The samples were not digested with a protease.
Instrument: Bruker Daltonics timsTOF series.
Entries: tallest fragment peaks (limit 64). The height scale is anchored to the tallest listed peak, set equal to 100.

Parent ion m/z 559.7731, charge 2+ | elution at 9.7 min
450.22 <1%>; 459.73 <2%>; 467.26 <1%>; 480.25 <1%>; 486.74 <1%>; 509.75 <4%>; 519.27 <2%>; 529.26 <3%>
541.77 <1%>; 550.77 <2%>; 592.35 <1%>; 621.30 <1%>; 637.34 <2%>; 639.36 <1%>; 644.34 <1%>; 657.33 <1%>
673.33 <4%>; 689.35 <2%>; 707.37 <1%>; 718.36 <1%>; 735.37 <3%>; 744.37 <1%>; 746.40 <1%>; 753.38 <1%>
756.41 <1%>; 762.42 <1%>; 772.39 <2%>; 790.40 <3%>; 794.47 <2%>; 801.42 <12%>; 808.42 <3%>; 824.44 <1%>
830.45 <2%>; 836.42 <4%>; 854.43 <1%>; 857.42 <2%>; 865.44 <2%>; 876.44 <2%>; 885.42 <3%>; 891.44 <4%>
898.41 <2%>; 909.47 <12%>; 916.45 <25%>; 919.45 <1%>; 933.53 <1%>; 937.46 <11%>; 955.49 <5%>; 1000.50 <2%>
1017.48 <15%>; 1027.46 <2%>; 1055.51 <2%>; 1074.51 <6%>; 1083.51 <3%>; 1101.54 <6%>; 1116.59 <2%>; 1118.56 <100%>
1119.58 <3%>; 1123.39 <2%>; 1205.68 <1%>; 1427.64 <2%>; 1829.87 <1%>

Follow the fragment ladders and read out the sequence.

The neutral mass of the precursor (m/z 559.7731, 2+) is 1117.532 Da.

For the y series, read from the C-terminus and start from water plus a proton (19.018):
y ion 673.33: +654.31 = an unread stretch
y ion 801.42: +128.09 = K
y ion 916.45: +115.03 = D
y ion 1017.48: +101.03 = T
The whole peptide (MH+) lies 101.06 above the last y ion, matching T

Start at 1.007 (a proton) and follow the b series from the N-terminus:
b ion 790.40: +789.39 = an unread stretch
b ion 937.46: +147.06 = F
Mass difference, last b ion to MH+ minus H2O: 163.07 = Y

The complement of y 673.33 lies 344.18 from b 790.40: an unread stretch

What the steps support is TTDK<344.18>FY; they leave the rest open.

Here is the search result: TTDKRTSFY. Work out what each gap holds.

The gap of 344.18 is RTS, calculated 344.181.
Peptide mass: 1117.540 Da (calculated).

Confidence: 99%
Identified fragments: 450.22 y7-NH3(2+), 550.77 precursor-H2O(2+), 673.33 y5, 772.39 b7-H2O, 790.40 b7, 801.42 y6, 909.47 a8, 916.45 y7, 919.45 b8-H2O, 937.46 b8, 1017.48 y8